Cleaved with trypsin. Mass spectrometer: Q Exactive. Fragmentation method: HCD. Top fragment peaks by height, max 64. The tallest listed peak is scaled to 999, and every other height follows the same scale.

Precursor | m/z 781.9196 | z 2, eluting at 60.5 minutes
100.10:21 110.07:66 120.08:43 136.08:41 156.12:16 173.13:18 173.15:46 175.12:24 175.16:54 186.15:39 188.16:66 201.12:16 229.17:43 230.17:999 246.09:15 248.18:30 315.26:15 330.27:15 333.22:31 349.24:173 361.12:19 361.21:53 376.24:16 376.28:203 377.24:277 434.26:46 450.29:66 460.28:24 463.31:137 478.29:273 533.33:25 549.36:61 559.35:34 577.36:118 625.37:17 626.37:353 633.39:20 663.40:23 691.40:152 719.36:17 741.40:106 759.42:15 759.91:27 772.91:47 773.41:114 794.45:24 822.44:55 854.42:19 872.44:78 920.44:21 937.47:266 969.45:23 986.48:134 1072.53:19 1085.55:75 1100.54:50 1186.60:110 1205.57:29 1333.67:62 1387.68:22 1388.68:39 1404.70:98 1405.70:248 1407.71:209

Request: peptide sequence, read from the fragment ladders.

Precursor at m/z 781.9196 and 2+, hence neutral mass 1561.825 Da.

y ions, from the C-terminus, starting at water plus a proton (19.018):
y1 376.28: +357.26 = K(+229.16)
y2 463.31: +87.03 = S
y3 626.37: +163.06 = Y
y4 741.40: +115.03 = D
y5 872.44: +131.04 = M
y6 986.48: +114.04 = N
y7 1085.55: +99.07 = V
y8 1186.60: +101.05 = T
Beyond the last y ion, up to the whole peptide (MH+): 376.23 = F with the terminal +229.16

From the N-terminus, the b series, with one proton (1.007) as its origin:
b1 377.24: +376.23 = F with the terminal +229.16
b2 478.29: +101.05 = T
b3 577.36: +99.07 = V
b4 691.40: +114.04 = N
b5 822.44: +131.04 = M
b6 937.47: +115.03 = D
b7 1100.54: +163.07 = Y
From the final b ion to the whole peptide (MH+ minus water): 444.28 = possibly K(+229.16) + S (order not shown)

Record: peptide (+229.16)-FTVNMDYSK(+229.16), matched; mass 1561.822 Da, calculated.

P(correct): 0.99
Peak assignments:
immonium F 120.08
immonium Y 136.08
TV-CO internal 173.13
TV internal 201.12
cleaved tag 230.17
NM internal 246.09
a_1 349.24
NMD internal 361.12
y_1 376.28
b_1 377.24
a_2 450.29
b_2-H2O 460.28
y_2 463.31
b_2 478.29
a_3 549.36
b_3-H2O 559.35
b_3 577.36
y_3 626.37
a_4 663.40
b_4 691.40
y_4 741.40
precursor-H2O++ 772.91
precursor-NH3++ 773.41
a_5 794.45
b_5 822.44
y_5-H2O 854.42
y_5 872.44
b_6-NH3 920.44
b_6 937.47
y_6-NH3 969.45
y_6 986.48
a_7 1072.53
y_7 1085.55
b_7 1100.54
y_8 1186.60